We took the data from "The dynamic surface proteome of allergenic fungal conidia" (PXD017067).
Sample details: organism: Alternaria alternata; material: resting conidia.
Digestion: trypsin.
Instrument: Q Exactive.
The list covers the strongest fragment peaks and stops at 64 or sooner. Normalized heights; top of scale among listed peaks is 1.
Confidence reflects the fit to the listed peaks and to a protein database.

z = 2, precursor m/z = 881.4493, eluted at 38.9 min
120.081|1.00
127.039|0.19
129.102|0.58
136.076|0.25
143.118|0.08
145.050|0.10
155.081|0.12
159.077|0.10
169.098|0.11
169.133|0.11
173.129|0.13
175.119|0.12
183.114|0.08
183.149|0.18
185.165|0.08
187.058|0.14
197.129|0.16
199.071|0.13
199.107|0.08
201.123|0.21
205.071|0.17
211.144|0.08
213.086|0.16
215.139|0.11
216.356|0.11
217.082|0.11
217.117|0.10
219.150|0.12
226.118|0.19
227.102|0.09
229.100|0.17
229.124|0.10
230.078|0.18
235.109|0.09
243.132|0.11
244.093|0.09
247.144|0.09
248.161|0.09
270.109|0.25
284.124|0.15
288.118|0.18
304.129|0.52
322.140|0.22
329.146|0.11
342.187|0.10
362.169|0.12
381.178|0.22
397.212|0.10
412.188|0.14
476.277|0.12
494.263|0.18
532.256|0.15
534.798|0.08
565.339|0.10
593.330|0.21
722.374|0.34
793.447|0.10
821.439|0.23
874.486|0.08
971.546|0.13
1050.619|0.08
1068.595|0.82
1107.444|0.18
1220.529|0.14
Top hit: SSFVDSAPPGELVEVTK, probability 90%
Mods: none
Formula: C78H124N18O28
Error: +0.5 ppm
Annotated peaks: y2 at 248.16, y4 at 476.28, y8 at 874.49, y9 at 971.55, y10 at 1068.60, y10²⁺ at 534.80, b3 at 322.14, y1-H2O at 129.10, b3-H2O at 304.13, internal PGE at 284.12, internal FVD at 362.17, internal PPGE at 381.18, internal PGEL at 397.21, internal PPGEL at 494.26, internal PPGELV at 593.33, imm. F at 120.08